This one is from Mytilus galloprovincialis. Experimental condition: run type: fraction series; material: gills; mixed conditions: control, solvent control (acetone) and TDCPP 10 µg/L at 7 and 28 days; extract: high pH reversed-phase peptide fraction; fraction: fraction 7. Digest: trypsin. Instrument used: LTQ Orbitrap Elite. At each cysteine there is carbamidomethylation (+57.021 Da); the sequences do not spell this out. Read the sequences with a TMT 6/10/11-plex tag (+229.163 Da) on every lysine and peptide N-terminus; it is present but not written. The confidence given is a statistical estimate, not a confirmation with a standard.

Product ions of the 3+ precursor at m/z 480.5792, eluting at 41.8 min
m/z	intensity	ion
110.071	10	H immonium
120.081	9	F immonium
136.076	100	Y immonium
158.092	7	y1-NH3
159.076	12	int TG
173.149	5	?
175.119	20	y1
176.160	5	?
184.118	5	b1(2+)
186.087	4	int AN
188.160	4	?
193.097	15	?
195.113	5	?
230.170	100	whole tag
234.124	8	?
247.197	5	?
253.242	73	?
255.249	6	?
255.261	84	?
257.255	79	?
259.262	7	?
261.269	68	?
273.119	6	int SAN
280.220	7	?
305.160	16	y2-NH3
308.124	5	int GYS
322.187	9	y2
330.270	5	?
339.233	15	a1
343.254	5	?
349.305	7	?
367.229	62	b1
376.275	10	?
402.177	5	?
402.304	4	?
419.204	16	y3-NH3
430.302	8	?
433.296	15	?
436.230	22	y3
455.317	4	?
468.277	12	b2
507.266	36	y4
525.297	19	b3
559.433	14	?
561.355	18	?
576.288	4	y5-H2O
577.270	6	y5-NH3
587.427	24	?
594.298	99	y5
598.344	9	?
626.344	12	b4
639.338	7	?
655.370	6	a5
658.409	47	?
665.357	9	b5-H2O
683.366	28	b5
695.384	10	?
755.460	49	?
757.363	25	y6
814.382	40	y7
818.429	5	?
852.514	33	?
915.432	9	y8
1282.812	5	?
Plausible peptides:
1) HTGTGYSANFR - high, 99%
PTMs: only the fixed ones
Chemical formula: C60[13C]4H95N18[15N]O19
Share of listed intensity explained: 52%
Source protein: Protein phosphatase 1 regulatory subunit 32 (MGAL_10B083336, A0A8B6DUH0)
Protein positions: 38-48
Precursor neutral mass: 1438.716 Da